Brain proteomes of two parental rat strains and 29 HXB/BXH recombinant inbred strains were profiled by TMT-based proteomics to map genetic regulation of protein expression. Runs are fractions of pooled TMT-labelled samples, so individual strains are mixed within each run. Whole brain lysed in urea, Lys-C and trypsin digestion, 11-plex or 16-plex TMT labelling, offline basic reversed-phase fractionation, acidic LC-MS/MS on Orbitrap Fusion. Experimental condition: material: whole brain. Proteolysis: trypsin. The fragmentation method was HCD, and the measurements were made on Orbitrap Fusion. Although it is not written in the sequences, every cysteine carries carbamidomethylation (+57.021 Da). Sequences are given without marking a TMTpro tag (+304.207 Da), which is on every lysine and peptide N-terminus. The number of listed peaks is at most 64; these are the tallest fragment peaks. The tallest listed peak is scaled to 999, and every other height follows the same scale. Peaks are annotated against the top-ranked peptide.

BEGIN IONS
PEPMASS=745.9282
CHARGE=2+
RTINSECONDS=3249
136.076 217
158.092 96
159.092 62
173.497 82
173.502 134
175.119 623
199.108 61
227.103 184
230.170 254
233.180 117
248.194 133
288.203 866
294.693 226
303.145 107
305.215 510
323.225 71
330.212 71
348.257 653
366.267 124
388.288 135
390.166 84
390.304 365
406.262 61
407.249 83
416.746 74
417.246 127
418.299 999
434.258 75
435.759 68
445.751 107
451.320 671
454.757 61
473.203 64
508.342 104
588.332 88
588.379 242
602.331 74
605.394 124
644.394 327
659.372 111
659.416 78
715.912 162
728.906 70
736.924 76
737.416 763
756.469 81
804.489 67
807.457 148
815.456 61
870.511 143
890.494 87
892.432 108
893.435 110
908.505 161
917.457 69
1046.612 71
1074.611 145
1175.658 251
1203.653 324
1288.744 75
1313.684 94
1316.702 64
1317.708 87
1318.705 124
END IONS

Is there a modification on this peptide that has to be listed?
No, none.

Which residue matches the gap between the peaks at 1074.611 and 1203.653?
The gap comes to 129.042. The residue that fits is glutamate (E), residue mass 129.043.

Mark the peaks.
[(158.092, "y1-NH3+"), (175.119, "y1+"), (288.203, "y2+"), (305.215, "cleaved tag"), (390.304, "a1+"), (416.746, "b4++"), (417.246, "y3+"), (418.299, "b1+"), (602.331, "b7++"), (659.372, "y5+"), (736.924, "precursor-H2O++"), (737.416, "precursor-NH3++"), (815.456, "b4-NH3+"), (917.457, "y7+"), (1046.612, "a6+"), (1074.611, "b6+"), (1175.658, "a7+"), (1203.653, "b7+")]

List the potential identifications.
- LREEIEELR | 99%

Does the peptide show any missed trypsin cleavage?
1, located after R2.

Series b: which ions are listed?
b1, b4, b6 and b7.

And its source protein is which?
General vesicular transport factor p115 (Uso1, P41542), residues 735 to 743.

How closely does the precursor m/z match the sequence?
Expected m/z 745.9285; deviation -0.4 ppm.